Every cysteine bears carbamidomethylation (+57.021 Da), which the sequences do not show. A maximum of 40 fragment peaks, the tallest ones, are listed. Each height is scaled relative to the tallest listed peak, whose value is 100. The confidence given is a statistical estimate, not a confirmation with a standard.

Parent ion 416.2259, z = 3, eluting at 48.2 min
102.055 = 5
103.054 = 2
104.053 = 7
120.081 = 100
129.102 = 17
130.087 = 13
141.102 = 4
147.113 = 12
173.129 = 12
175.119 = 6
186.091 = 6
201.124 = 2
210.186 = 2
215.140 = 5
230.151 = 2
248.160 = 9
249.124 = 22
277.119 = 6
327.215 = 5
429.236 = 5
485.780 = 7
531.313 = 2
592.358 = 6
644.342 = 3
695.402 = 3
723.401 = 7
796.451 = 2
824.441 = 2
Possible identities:
  FELGRPPAMTK [99%]
Modified residues: none
Molecular formula: C56H91N15O15S
Precursor mass error: +1.5 ppm
Cleavages seen: 5 of 10
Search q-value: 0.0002
Precursor neutral mass: 1245.656 Da
Order not fixed by the main ion series: F1-E2, G4-R5, P6-M9
Fragment assignments: 147.113 (y1) | 248.160 (y2) | 644.342 (y6) | 429.236 (y8^2) | 485.780 (y9^2) | 277.119 (b2) | 129.102 (y1-H2O) | 130.087 (y1-NH3) | 230.151 (y2-H2O) | 249.124 (a2) | 327.215 (int(LGR)) | 102.055 (immonium E) | 104.053 (immonium M) | 120.081 (immonium F)

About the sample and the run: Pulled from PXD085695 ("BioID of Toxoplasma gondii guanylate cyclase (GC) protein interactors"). This one is from Toxoplasma gondii RH. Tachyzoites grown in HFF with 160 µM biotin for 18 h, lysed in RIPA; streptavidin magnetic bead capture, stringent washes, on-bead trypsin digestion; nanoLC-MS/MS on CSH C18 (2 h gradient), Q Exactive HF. Experimental condition: strain: RH; material: tachyzoites (purified from human foreskin fibroblasts); treatment: biotin 160 µM; time: 18 h; medium: D10 medium on human foreskin fibroblasts; extract: streptavidin pull-down of biotinylated proteins, on-bead trypsin digest. Proteins were subjected to digestion with trypsin.